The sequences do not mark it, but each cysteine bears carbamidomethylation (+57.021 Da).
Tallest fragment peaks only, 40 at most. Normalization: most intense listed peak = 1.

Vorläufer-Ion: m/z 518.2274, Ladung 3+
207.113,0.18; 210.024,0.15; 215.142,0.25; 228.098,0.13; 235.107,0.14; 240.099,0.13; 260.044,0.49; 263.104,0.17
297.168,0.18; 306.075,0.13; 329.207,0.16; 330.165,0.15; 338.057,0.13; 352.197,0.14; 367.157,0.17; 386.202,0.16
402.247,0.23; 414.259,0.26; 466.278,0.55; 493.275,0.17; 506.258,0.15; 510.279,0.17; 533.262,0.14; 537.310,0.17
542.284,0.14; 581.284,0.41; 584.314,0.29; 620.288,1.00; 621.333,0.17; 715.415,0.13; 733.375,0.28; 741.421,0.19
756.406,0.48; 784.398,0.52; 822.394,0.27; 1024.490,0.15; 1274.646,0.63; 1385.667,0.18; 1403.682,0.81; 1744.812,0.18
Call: NGDNSSSSSWENIR
Probability: 0.60
Interpreted peaks: 402.247 [y3]; 533.262 [y9²⁺]

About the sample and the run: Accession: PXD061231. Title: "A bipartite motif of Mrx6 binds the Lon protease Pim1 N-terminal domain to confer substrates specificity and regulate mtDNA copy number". Derived from Saccharomyces cerevisiae. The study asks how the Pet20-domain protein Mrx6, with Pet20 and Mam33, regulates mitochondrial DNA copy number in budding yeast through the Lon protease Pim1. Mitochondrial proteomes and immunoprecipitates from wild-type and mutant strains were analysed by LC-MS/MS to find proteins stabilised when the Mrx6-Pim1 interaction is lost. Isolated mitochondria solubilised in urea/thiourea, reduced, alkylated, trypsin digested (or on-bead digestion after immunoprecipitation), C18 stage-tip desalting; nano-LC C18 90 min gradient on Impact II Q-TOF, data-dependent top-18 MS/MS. Sample details: material: mitochondria. The digesting enzyme was trypsin. Run on impact II. Note that fragments of known charge are reported as if singly charged.